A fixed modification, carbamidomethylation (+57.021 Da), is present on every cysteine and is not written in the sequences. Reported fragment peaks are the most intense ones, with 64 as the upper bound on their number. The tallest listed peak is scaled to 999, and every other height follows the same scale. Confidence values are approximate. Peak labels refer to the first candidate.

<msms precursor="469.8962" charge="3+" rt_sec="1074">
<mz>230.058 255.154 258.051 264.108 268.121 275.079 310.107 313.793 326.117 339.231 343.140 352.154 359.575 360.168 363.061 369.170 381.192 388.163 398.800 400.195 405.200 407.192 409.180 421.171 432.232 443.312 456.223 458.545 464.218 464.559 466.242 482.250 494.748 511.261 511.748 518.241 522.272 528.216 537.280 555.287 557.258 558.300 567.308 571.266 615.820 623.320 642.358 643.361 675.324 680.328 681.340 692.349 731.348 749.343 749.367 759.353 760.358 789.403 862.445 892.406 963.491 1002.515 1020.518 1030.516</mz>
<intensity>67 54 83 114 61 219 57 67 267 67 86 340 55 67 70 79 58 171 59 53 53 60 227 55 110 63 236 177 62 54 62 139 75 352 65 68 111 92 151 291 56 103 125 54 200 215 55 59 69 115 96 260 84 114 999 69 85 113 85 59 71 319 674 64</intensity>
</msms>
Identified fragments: y4 (456.22); y5 +V (555.29); y6 +H (692.35); y7 +G (749.37); y8 +I (862.45); y9 +T (963.49); y9++ (482.25); y10 +G (1020.52); y11++ +I (567.31); b2 +CN (275.08); b3 +I (388.16); y5-H2O (537.28); y6-NH3 (675.32); y7-H2O (731.35); y10-H2O (1002.52); y11-H2O++ (558.30); y12-NH3++ (615.82); b2-NH3 (258.05); b5-H2O (528.22); a3 (360.17); precursor-NH3+++ (464.22); internal-GHVD (409.18)
ID: CNIGTIGHVDHGK
Reliability: 99%
Theoretical neutral mass: 1406.6725 Da; Share of listed intensity explained: 54%; Backbone bonds with an ion: 8 of 12; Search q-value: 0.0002; Protein: Elongation factor Tu (tufA, Q99QM0); Residues: 13-25; Species: Caulobacter vibrioides; Cleavage: one end was not made by the enzyme

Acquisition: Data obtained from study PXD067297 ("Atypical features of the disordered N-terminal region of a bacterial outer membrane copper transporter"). Taxonomy: Caulobacter vibrioides NA1000. Recorded for this sample: strain: NA1000; medium: PYE. Digestion was done with trypsin. The instrument used was timsTOF Pro.